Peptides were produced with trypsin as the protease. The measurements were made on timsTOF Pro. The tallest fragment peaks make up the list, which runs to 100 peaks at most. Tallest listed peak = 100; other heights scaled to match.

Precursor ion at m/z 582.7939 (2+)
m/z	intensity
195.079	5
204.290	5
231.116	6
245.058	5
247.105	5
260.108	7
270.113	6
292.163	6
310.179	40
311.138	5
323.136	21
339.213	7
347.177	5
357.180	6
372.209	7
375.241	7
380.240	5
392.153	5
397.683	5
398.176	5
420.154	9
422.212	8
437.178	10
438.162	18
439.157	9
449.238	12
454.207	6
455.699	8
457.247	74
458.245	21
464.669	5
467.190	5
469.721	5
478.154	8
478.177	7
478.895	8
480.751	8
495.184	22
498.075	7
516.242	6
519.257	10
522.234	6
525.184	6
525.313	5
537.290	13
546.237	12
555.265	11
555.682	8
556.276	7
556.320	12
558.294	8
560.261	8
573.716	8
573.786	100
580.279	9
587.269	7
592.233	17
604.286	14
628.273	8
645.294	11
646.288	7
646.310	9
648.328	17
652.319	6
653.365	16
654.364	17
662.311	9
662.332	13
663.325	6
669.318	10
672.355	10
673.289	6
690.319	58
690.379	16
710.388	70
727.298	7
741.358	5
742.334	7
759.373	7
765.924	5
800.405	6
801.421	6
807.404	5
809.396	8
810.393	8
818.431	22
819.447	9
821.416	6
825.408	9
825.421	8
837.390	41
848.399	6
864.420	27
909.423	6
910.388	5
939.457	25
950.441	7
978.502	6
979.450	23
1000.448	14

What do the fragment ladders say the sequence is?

Neutral precursor mass: 1163.573 Da, from m/z 582.7939 at charge 2+.

Take water plus a proton (19.018) as the start and read the y series from the C-terminus:
y2 310.179: +291.161 = possibly K + Y (order not shown)
y3 457.247: +147.068 = F
y4 556.320: +99.073 = V
y5 653.365: +97.045 = P
y6 710.388: +57.023 = G
y7 825.408: +115.020 = D
y8 939.457: +114.049 = N
From the last y ion up to MH+: 225.12 = possibly P + Q (order not shown)

Reading, N- to C-terminus: (225.12 Da)NDGPVF(291.161 Da) (unresolved stretches are given as masses).

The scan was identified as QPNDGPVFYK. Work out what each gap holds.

Gap 225.12 -> QP (225.111)
Gap 291.161 -> YK (291.158)
The peptide's calculated mass is 1163.561 Da.

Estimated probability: 0.99
Explained peaks: y2-H2O 292.163, y2 310.179, internal-FY 311.138, b3-NH3 323.136, y6-NH3^2 347.177, b4-H2O 437.178, b4-NH3 438.162, y3 457.247, b5-NH3 495.184, y4 556.320, precursor-H2O^2 573.786, b6-NH3 592.233, y5 653.365, b7-H2O 690.319, y6 710.388, y7-H2O 807.404, y7 825.408, b8-H2O 837.390, y8 939.457, b9-H2O 1000.448